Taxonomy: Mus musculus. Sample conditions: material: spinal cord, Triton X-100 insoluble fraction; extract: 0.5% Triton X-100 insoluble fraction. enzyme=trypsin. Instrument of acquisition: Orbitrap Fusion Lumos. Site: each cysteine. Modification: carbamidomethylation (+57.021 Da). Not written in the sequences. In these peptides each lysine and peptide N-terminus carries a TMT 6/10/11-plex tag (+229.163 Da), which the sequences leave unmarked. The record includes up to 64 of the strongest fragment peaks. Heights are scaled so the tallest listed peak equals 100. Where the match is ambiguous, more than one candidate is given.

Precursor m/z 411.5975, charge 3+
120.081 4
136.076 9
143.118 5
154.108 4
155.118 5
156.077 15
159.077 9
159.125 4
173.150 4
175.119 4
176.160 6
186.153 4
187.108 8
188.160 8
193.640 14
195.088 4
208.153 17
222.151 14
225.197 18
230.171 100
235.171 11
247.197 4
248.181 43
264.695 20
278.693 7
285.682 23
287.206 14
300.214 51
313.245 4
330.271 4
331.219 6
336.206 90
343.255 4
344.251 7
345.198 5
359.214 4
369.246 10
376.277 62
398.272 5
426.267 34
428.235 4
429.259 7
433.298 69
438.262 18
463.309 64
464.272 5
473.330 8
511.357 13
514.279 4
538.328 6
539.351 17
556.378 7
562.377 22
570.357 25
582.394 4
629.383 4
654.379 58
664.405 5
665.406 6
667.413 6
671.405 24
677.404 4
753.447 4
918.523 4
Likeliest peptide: RGLDVSK (0.50); else RGIDVSK (0.50)
The I/L forms fit the peaks equally well.
Fragment assignments, assuming the first:
230.171: whole tag
336.206: b4 2+
463.309: y2
376.277: y1
654.379: b4-NH3
426.267: b2-NH3
671.405: b4
562.377: y3
539.351: b3-NH3
222.151: b2 2+
193.640: b1 2+
187.108: internal-VS
429.259: b6 2+
278.693: b3 2+
556.378: b3
677.404: y4
753.447: b5-NH3